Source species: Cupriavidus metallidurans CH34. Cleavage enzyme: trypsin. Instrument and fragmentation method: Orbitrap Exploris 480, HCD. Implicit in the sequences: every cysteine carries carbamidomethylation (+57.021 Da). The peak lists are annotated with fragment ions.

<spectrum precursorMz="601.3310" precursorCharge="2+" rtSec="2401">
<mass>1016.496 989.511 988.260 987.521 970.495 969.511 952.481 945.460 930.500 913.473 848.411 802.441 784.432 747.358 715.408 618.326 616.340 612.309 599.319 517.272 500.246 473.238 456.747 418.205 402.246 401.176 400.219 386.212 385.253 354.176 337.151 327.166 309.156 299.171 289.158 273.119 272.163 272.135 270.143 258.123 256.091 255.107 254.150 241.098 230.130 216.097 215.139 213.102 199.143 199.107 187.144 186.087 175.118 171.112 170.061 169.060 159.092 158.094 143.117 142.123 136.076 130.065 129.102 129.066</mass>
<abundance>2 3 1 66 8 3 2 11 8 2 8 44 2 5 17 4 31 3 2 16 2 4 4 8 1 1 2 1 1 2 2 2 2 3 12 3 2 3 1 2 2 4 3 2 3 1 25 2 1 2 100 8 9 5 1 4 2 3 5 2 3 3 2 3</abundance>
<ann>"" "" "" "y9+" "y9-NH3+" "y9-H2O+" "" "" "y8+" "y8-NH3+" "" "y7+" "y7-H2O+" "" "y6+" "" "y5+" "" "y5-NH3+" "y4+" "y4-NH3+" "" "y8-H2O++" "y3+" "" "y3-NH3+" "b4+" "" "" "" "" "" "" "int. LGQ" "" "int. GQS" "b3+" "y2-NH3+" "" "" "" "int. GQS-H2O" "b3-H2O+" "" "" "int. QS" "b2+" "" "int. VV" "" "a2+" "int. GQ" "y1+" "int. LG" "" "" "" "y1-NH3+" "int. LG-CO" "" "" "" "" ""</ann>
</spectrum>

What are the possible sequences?
TLGQSVVVENR [near certain]
Probable second peptide in the scan: WAPTETDVQR [z=2] - 258.123 = b2+ | 402.246 = y3+ | 747.358 = y6+ | 848.411 = y7+ | 945.460 = y8+ | 1016.496 = y9+